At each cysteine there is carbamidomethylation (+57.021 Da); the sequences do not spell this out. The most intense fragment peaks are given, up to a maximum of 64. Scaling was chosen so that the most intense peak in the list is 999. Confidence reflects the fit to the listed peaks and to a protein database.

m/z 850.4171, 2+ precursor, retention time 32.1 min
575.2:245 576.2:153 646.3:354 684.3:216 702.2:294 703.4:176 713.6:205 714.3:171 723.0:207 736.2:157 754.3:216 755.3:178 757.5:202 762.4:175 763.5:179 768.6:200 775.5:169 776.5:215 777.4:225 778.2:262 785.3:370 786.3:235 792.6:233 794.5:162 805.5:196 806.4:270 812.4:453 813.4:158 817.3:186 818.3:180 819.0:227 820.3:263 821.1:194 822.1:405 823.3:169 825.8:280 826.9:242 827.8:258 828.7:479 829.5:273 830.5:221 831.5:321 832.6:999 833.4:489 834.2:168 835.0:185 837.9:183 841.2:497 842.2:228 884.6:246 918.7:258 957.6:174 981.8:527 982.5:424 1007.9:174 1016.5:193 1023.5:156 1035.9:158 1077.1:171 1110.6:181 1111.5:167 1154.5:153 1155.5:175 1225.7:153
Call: WSSNDKQGLSYSSLK (prob. 99%)
Mods: none; Precursor error: -1.0 ppm; Matched intensity: 12%; Bond coverage: 5 of 14; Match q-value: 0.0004; Observed mass: 1698.820 Da; Stretches of unproven order: S2-N4, Q7-L9, S10-K15
Ions assigned:
ion	m/z
precursor-H2O++	841.2
y9	982.5
y6	684.3
y14++	757.5
b9	1016.5
y10	1110.6
y11	1225.7

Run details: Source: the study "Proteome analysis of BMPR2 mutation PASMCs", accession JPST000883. Taxon: Mus musculus. The sample: material: pulmonary artery smooth muscle cells; genotype: BMPR2 mutant, PERK conditional knockout; treatment: hypoxia. Enzyme used for proteolysis: trypsin. The spectra were recorded on Orbitrap Fusion ETD. Fragment tolerance: 0.5 m/z.